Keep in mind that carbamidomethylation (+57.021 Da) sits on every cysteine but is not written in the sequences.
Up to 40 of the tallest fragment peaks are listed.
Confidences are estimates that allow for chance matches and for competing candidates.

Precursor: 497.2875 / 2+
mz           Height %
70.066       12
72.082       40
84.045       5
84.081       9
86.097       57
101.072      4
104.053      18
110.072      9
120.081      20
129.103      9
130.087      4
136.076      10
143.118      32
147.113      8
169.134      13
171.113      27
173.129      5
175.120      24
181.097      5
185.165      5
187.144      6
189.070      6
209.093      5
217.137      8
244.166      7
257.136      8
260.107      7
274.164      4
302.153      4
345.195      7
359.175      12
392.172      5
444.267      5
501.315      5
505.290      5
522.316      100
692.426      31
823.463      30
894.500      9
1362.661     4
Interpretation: VAMGIPLHR
Reliability: 0.99
Calculated mass: 992.5590 Da | Precursor error: +1.5 ppm | Share of listed intensity explained: 73% | Backbone bonds with an ion: 6 of 8 | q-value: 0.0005 | Organism: Sordaria macrospora | Peptide ends: one end was not made by the enzyme
Explained peaks:
175.120	y1
522.316	y4
692.426	y6
823.463	y7
894.500	y8
171.113	b2
302.153	b3
359.175	b4
505.290	y4-NH3
143.118	a2
189.070	int MG
260.107	int AMG
70.066	immonium P
72.082	immonium V
86.097	immonium L/I
104.053	immonium M
110.072	immonium H

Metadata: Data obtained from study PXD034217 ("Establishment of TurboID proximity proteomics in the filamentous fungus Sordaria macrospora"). The sample derives from Sordaria macrospora. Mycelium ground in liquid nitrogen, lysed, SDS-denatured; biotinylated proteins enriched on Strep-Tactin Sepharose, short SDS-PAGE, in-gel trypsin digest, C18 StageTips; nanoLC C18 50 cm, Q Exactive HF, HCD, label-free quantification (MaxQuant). Conditions of this sample: material: mycelium; medium: Sordaria Westergaard's medium with 50 nM biotin and 40 mg/L arginine; time: 4 days growth; treatment: biotin boost 10 µM, 30 min; extract: biotin affinity purification (Strep-Tactin). The protease used was trypsin. Note that the instrument was Q Exactive HF. Peaks come from MaxQuant's processed lists, in which most multiply charged fragments are given as 1+.